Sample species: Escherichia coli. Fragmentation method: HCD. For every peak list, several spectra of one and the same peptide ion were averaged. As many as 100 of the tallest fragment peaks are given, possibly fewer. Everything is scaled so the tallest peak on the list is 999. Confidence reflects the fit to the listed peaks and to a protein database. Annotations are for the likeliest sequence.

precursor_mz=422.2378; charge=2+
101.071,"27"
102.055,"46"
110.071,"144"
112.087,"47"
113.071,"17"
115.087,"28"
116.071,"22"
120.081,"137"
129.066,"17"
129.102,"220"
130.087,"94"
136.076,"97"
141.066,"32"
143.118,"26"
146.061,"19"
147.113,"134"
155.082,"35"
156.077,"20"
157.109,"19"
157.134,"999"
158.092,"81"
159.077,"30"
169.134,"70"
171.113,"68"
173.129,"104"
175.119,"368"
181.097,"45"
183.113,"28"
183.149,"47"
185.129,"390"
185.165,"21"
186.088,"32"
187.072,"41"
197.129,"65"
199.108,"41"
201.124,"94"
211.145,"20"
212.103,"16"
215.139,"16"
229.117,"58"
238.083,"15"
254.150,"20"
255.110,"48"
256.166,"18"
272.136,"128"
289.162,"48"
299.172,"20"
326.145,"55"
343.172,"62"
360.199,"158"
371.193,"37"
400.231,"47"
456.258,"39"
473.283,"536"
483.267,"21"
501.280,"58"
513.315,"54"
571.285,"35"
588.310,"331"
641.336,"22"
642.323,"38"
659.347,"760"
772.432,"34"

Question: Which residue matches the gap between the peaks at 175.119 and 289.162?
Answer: Subtraction gives 114.043, which matches the residue mass of asparagine (N) (114.043).

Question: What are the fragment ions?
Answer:
y1 175.119
y2 289.162
y3 360.199
y4 473.283
y5 588.310
y6 659.347
y7 772.432
b2 185.129
b3 256.166
b4 371.193
y1-H2O 157.109
y1-NH3 158.092
y2-NH3 272.136
y3-NH3 343.172
y4-NH3 456.258
y5-NH3 571.285
y6-H2O 641.336
y6-NH3 642.323
a2 157.134
internal AD-CO 159.077
internal AN 186.088
internal AD 187.072
internal DL-CO 201.124
internal DL 229.117
internal LAN 299.172
imm(R-NH3) 112.087

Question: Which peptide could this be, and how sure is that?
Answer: ALADLANR
ID confidence: 99%

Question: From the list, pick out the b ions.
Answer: b2, b3 and b4.

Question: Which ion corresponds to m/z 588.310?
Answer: Assignment for m/z 588.310: y5, i.e. the last 5 residues (DLANR), charge 1+.

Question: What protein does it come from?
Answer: Methionine--tRNA ligase (metG, P00959), residues 447 to 454.

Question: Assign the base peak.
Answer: Ion: a2. m/z: 157.134. Corresponds to the first 2 residues (AL), charge 1+, minus CO.